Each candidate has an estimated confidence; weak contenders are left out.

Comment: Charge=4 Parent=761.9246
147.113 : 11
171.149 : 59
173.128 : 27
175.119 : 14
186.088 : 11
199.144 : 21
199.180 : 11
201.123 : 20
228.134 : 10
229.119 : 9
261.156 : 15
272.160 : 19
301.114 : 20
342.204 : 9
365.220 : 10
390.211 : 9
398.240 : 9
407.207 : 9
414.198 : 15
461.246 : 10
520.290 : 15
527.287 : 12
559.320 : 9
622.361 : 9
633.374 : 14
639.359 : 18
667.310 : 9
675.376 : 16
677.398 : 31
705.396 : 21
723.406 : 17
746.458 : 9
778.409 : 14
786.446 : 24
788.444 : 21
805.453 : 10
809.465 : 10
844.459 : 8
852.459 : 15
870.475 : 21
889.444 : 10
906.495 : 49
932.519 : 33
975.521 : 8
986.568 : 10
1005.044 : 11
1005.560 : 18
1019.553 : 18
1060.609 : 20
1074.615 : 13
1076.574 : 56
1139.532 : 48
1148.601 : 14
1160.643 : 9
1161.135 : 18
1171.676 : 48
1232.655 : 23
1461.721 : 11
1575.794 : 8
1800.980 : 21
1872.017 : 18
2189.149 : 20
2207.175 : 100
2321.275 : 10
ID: VVGQDLILPTHALLLNDGDKGSLTLASQR 0.99
Mods: none
Bond coverage: 15 of 28
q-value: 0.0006
From protein: Chromosome transmission fidelity protein 18 homolog (Chtf18, G3HBV4)
Location: 596-624
What each peak is:
2207.175	y21
171.149	a2
932.519	y9
1232.655	y12
1800.980	y17
199.144	b2
1060.609	y10
2189.149	y21-H2O
301.114	int. GQD
272.160	int. LAS
1872.017	y18
675.376	y6
520.290	int. PTHAL
414.198	int. GQDL
633.374	int. PTHALL
175.119	y1
1461.721	y14
1005.044	y19^2+
461.246	y4
1160.643	y22^2+
342.204	int. DLI
390.211	y3
844.459	y16^2+

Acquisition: The sample comes from Cricetulus griseus. Conditions of this sample: strain: CHO cells; material: cells; extract: membrane fraction. Enzymatic digestion was performed using trypsin. Measured on Q Exactive HF. These are deconvoluted peaks, so an ion of higher charge, the precursor included, can appear at its 1+ m/z.